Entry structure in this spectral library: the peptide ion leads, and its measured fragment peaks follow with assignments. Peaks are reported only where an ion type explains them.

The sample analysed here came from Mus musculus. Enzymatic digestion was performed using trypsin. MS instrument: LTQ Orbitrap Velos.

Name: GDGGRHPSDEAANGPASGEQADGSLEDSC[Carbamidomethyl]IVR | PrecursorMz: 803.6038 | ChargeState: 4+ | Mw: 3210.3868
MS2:
101.071,12 <Q immonium>
102.055,27 <E immonium>
110.071,29 <H immonium>
127.087,9 <GP-CO internal>
133.043,18 <C(cam) immonium>
145.061,16 <a2>
155.082,13 <GP internal>
159.076,14 <AS internal>
175.119,72 <y1>
186.085,10 <AN internal>
187.071,29 <GE internal>
274.103,16 <SGE internal>
274.188,24 <y2>
297.119,9 <GEQ-H2O internal>
315.132,14 <GEQ internal>
387.272,14 <y3>
440.187,19 <b9++>
443.199,17 <b5>
504.710,25 <b10++>
540.228,34 <b11++>
547.300,14 <y4>
575.747,36 <b12++>
580.259,37 <b6>
632.768,25 <b13++>
634.333,85 <y5>
652.271,12 <b14-H2O++>
652.768,23 <b14-NH3++>
661.280,79 <b14++>
701.292,10 <b15-NH3++>
709.804,14 <b15++>
736.816,17 <b16-NH3++>
745.325,24 <b16++>
749.362,71 <y6>
780.331,10 <b17-NH3++>
789.343,10 <y31++++>
860.395,15 <y7-H2O>
878.403,100 <y7>
881.875,14 <b19++>
991.490,45 <y8>
1008.416,15 <b10>
1078.510,20 <y9>
1079.440,18 <b11>
1135.539,44 <y10>
1150.485,16 <b12>
1250.566,31 <y11>
1264.520,14 <b13>
Confidence in the match: very high